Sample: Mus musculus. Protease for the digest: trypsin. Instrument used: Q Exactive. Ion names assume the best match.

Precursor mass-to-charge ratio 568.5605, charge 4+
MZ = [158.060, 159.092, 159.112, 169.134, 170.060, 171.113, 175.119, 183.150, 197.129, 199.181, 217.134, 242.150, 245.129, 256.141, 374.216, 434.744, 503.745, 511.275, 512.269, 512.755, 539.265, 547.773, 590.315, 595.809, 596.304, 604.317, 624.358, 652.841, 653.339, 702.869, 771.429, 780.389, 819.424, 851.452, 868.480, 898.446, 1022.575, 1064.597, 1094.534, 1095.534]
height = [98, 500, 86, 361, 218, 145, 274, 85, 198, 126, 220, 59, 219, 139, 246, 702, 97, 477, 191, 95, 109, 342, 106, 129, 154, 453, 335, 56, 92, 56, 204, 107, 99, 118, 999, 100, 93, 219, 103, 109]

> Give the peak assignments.
175.119 y1 +R; 374.216 y3 +AQ; 511.275 y4 +H; 256.141 y4++; 624.358 y5 +L; 771.429 y6 +F; 868.480 y7 +P; 434.744 y7++; 1064.597 y9 +PV; 1094.534 b9; 547.773 b9++; 604.317 b10++ +L; 652.841 b11++ +P; 851.452 y7-NH3; 503.745 b8-NH3++; 539.265 b9-NH3++; 169.134 internal PV-CO; 197.129 internal PV; 217.134 internal PF-CO; 245.129 internal PF; 159.092 immonium W; 1095.534 b9 iso1

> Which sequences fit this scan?
WKRPPDNEALPVPFLHAQR, 99%

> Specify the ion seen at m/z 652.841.
Ion: b11++. m/z: 652.841. Corresponds to the first 11 residues (WKRPPDNEALP), charge 2+.

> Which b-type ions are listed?
b9, b10 and b11.